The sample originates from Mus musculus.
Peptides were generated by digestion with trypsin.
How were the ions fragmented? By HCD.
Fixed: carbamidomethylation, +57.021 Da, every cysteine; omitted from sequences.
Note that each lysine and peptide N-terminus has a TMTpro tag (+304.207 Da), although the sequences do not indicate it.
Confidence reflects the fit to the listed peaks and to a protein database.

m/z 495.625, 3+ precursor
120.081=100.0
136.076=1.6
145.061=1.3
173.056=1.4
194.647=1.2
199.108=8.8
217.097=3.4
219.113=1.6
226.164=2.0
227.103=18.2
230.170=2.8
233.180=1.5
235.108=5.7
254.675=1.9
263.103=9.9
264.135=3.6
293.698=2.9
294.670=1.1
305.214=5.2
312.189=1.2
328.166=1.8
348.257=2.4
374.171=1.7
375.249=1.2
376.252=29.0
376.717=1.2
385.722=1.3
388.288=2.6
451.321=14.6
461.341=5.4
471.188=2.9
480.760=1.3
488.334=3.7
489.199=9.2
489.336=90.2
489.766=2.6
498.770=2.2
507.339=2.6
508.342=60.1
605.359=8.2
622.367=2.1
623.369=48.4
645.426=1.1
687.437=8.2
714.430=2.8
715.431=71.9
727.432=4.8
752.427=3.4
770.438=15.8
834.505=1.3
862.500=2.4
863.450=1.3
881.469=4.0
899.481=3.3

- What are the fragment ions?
  120.081: F immonium | 489.336: b2 | 715.431: b4 | 508.342: y2 | 623.369: y3 | 376.252: b1 | 227.103: PE internal | 770.438: y4 | 451.321: y1 | 263.103: FD internal | 489.199: PEFD internal | 199.108: PE-CO internal | 687.437: a4 | 605.359: y3-H2O | 235.108: FD-CO internal | 461.341: a2 | 305.214: intact tag | 881.469: y5-H2O | 752.427: y4-H2O | 899.481: y5 | 489.766: y6-H2O²⁺ | 348.257: a1 | 862.500: b5 | 498.770: y6²⁺ | 226.164: y1²⁺ | 254.675: y2²⁺ | 374.171: PEF internal | 173.056: DG internal | 145.061: DG-CO internal | 385.722: y4²⁺ | 834.505: a5 | 312.189: y3²⁺ | 376.717: y4-H2O²⁺

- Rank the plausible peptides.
  1) ALPEFDGK (prob. 99%)

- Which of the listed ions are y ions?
  y1, y2, y3, y4, y5 and y6.

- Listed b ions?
  b1, b2, b4 and b5.

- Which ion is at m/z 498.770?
  That's y6²⁺ at m/z 498.770, in other words the last 6 residues (PEFDGK), charge 2+.

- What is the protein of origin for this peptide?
  Endoplasmin (Hsp90b1, P08113), residues 579 to 586.